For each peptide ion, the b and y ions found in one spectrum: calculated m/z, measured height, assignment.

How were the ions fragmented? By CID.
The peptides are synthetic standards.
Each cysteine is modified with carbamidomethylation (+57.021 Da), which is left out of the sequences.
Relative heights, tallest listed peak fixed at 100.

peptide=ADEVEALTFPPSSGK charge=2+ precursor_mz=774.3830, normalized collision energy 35
291.166 / 2 y3
415.182 / 2 b4
475.251 / 2 y5
544.225 / 2 b5
572.304 / 100 y6
615.262 / 6 b6
719.372 / 32 y7
728.346 / 16 b7
820.420 / 29 y8
829.394 / 17 b8
933.504 / 11 y9
976.462 / 33 b9
1004.541 / 7 y10
1073.515 / 1 b10
1133.584 / 6 y11
1232.652 / 1 y12
1257.600 / 3 b12

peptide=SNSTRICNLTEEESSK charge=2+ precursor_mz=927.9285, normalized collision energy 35
321.177 / 33 y3
450.219 / 22 y4
467.214 / 6 b8^2
518.743 / 4 y9^2
523.756 / 4 b9^2
546.263 / 27 b5
574.280 / 18 b10^2
579.262 / 41 y5
638.801 / 6 b11^2
655.301 / 6 y11^2
659.347 / 18 b6
703.322 / 8 b12^2
708.305 / 33 y6
733.351 / 14 y12^2
767.844 / 14 b13^2
783.875 / 6 y13^2
809.352 / 55 y7
811.360 / 4 b14^2
819.378 / 35 b7
827.391 / 29 y14^2
854.876 / 14 b15^2
884.413 / 24 y15^2
922.436 / 4 y8
933.421 / 20 b8
1036.479 / 20 y9
1046.505 / 82 b9
1147.552 / 61 b10
1196.510 / 29 y10
1276.595 / 100 b11
1309.594 / 24 y11
1405.638 / 78 b12
1465.695 / 8 y12
1534.680 / 100 b13
1621.712 / 27 b14
1708.744 / 18 b15

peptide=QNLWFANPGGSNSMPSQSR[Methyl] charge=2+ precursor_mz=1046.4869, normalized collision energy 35
356.193 / 2 b3
542.272 / 3 b4
561.254 / 2 y11^2
588.310 / 49 y5
609.780 / 1 y12^2
689.341 / 3 b5
719.350 / 7 y6
760.378 / 5 b6
775.854 / 3 y15^2
806.383 / 6 y7
868.894 / 7 y16^2
874.421 / 18 b7
920.425 / 6 y8
925.436 / 5 y17^2
971.473 / 3 b8
982.458 / 4 y18^2
1007.457 / 6 y9
1028.495 / 19 b9
1064.479 / 6 y10
1085.516 / 1 b10
1121.500 / 5 y11
1172.548 / 2 b11
1218.553 / 100 y12
1286.591 / 2 b12
1332.596 / 31 y13
1373.623 / 2 b13
1403.633 / 19 y14
1504.664 / 12 b14
1550.702 / 15 y15
1736.781 / 3 y16
1903.839 / 1 b18